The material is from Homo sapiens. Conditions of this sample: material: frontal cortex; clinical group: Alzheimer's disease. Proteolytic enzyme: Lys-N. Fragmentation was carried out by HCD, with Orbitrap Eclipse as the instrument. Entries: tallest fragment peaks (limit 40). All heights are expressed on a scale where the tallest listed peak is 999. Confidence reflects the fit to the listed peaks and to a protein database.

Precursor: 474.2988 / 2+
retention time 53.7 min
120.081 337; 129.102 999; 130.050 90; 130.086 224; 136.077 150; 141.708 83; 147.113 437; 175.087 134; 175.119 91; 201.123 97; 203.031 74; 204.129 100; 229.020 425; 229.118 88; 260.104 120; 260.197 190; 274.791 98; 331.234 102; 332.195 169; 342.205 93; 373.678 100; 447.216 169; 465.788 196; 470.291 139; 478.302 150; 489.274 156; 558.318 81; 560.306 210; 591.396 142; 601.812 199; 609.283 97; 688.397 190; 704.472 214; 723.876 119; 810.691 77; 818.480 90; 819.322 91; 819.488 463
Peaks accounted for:
  147.11 y1 +K
  260.20 y2 +I
  331.23 y3 +A
  478.30 y4 +F
  591.40 y5 +I
  704.47 y6 +I
  819.49 y7 +D
  470.29 b4
  688.40 b6 +FA
  129.10 y1-H2O
  130.09 y1-NH3
  465.79 p-NH3^2
  332.20 int. IFA
  489.27 int. DIIF
  120.08 immonium F
Proposed sequence: KDIIFAIK
Match confidence: near certain, 99%
Modified residues: none | Monoisotopic mass: 946.5852 Da | Protein: Pyruvate dehydrogenase E1 component subunit beta, mitochondrial (PDHB, P11177) | Residues: 347-354 | Measured neutral mass: 946.583 Da